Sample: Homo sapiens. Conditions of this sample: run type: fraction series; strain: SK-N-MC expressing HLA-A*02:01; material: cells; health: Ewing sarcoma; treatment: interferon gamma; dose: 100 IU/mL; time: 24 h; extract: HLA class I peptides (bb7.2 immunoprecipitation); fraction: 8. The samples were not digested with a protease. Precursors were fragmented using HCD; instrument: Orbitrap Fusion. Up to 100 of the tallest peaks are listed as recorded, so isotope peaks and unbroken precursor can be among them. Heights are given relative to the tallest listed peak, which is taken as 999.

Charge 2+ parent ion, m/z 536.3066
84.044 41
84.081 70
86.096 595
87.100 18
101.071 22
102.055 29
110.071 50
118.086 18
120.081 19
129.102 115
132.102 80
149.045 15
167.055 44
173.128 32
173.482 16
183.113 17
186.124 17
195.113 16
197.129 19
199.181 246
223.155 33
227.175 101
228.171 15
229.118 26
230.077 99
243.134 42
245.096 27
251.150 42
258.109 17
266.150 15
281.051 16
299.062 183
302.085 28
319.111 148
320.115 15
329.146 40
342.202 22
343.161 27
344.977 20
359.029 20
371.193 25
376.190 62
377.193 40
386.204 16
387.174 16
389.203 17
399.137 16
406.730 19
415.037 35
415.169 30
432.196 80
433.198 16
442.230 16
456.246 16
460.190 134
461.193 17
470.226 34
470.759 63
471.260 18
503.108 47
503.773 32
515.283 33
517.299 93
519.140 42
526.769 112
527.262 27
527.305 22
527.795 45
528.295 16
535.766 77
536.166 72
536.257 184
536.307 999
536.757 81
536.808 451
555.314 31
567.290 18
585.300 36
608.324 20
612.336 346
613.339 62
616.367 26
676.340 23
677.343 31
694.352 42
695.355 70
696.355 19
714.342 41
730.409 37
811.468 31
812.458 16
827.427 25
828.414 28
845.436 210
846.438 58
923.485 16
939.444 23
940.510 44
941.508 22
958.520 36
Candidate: LLDNVKQEL
Match confidence: 99%
Modified residues: none; Chemical formula: C47H82N12O16; Theoretical neutral mass: 1070.5972 Da; Bond coverage: 8 of 8; Protein match: Mitochondrial import inner membrane translocase subunit TIM44 (TIMM44, O43615); Location: 63-71; Neutral mass: 1070.599 Da
Peak annotations:
132.10 → y1
389.20 → y3
517.30 → y4
616.37 → y5
730.41 → y6
845.44 → y7
958.52 → y8
227.18 → b2
342.20 → b3
456.25 → b4
555.31 → b5
811.47 → b7
940.51 → b8
470.76 → b8²⁺
243.13 → y2-H2O
371.19 → y3-H2O
827.43 → y7-H2O
828.41 → y7-NH3
923.49 → b8-NH3
199.18 → a2
527.31 → precursor-H2O²⁺
527.80 → precursor-NH3²⁺
536.31 → precursor²⁺
329.15 → int. DNV
343.16 → int. LDN
386.20 → int. KQE
442.23 → int. LDNV
84.04 → immonium E-H2O
84.08 → immonium K-NH3
86.10 → immonium L/I
101.07 → immonium Q
102.06 → immonium E
87.10 → immonium L/I M+1
471.26 → b8²⁺ M+1
528.30 → precursor-NH3²⁺ M+1
536.81 → precursor²⁺ M+1
846.44 → y7 M+1
941.51 → b8 M+1